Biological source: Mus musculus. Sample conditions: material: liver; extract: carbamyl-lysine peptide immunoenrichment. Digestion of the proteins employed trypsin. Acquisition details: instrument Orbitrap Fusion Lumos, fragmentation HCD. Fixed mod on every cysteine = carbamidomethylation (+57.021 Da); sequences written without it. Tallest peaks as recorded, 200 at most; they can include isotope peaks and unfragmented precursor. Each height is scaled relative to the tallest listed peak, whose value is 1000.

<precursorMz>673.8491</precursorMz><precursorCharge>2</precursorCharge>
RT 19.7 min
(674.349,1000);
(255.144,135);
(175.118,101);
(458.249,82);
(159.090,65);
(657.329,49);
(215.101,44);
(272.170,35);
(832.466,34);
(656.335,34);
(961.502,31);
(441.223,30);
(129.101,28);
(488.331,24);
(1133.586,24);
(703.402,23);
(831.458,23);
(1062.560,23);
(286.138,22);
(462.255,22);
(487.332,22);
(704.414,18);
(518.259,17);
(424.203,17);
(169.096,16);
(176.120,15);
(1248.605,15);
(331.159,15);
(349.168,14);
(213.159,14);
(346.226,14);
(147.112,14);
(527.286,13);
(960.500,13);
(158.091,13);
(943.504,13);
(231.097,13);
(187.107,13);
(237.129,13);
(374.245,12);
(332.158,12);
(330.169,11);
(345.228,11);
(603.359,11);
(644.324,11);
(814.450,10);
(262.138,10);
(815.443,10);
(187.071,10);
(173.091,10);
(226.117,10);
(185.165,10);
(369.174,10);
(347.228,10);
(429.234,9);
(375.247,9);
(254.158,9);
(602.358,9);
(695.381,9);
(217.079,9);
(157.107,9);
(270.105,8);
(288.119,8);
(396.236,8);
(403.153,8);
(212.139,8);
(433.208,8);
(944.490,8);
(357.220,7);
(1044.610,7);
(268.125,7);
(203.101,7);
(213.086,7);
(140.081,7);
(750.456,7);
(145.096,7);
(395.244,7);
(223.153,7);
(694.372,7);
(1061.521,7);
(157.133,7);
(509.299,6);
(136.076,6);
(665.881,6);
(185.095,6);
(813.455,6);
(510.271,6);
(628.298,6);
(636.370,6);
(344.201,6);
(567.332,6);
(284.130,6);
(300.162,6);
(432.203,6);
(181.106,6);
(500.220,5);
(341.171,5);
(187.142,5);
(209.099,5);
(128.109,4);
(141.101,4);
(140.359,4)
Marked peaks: 175.118 (y1); 374.245 (y3); 487.332 (y4); 602.358 (y5); 703.402 (y6); 831.458 (y7); 960.500 (y8); 215.101 (b2); 286.138 (b3); 157.107 (y1-H2O); 158.091 (y1-NH3); 357.220 (y3-NH3); 813.455 (y7-H2O); 268.125 (b3-H2O); 369.174 (b4-H2O); 187.107 (a2); 270.105 (internal DAT-H2O); 288.119 (internal DAT); 176.120 (y1 iso1)
Shortlist:
  VDATEQTDLAKR | very high, 99%
PTMs: none | Formula: C55H95N17O22 | Calculated monoisotopic mass: 1345.6838 Da | Mass error: -0.1 ppm | Bond coverage: 9 of 11 | Protein: Protein disulfide-isomerase A4 (Pdia4, P08003) | Location: 228-239 | Stretches of unproven order: V1-D2, A10-K11